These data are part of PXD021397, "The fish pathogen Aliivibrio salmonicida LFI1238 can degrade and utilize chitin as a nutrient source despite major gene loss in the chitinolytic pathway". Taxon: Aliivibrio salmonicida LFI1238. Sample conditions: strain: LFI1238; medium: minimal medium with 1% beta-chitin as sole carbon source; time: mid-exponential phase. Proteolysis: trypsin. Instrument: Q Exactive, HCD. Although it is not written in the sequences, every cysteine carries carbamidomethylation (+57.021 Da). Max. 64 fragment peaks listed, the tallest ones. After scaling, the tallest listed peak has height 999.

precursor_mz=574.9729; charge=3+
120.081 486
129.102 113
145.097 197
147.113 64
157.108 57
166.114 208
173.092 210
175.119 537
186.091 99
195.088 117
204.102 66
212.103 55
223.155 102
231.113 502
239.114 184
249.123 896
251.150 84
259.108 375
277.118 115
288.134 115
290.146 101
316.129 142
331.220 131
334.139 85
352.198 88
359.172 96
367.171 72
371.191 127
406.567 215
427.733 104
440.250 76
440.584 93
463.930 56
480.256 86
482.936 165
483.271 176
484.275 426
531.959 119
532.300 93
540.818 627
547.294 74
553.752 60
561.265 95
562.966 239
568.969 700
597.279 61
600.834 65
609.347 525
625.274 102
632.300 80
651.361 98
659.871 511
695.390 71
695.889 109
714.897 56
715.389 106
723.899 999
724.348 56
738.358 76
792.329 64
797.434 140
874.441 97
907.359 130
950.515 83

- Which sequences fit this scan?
  EFGATHIIIGHSERR
Match confidence: confident

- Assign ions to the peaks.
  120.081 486 imm F
129.102 113 ?
145.097 197 internal AT-CO
147.113 64 ?
157.108 57 y1-H2O
166.114 208 y2²⁺
173.092 210 internal AT
175.119 537 y1
186.091 99 ?
195.088 117 internal GH
204.102 66 ?
212.103 55 ?
223.155 102 internal HI-CO
231.113 502 ?
239.114 184 internal TH
249.123 896 a2
251.150 84 internal HI
259.108 375 b2-H2O
277.118 115 b2
288.134 115 ?
290.146 101 ?
316.129 142 b3-H2O
331.220 131 y2
334.139 85 b3
352.198 88 internal THI
359.172 96 ?
367.171 72 internal GATH
371.191 127 y6²⁺
406.567 215 ?
427.733 104 y7²⁺
440.250 76 ?
440.584 93 ?
463.930 56 y12³⁺
480.256 86 ?
482.936 165 y13³⁺
483.271 176 y13³⁺ M+1
484.275 426 y8²⁺
531.959 119 y14³⁺
532.300 93 y9-NH3²⁺
540.818 627 y9²⁺
547.294 74 y4
553.752 60 ?
561.265 95 ?
562.966 239 ?
568.969 700 parent-H2O³⁺
597.279 61 ?
600.834 65 y10-NH3²⁺
609.347 525 y10²⁺
625.274 102 b6-H2O
632.300 80 ?
651.361 98 y11-NH3²⁺
659.871 511 y11²⁺
695.390 71 y12²⁺
695.889 109 y12²⁺ M+1
714.897 56 y13-H2O²⁺
715.389 106 y13-NH3²⁺
723.899 999 y13²⁺
724.348 56 y6-NH3
738.358 76 b7-H2O
792.329 64 ?
797.434 140 y14²⁺
874.441 97 ?
907.359 130 ?
950.515 83 y8-NH3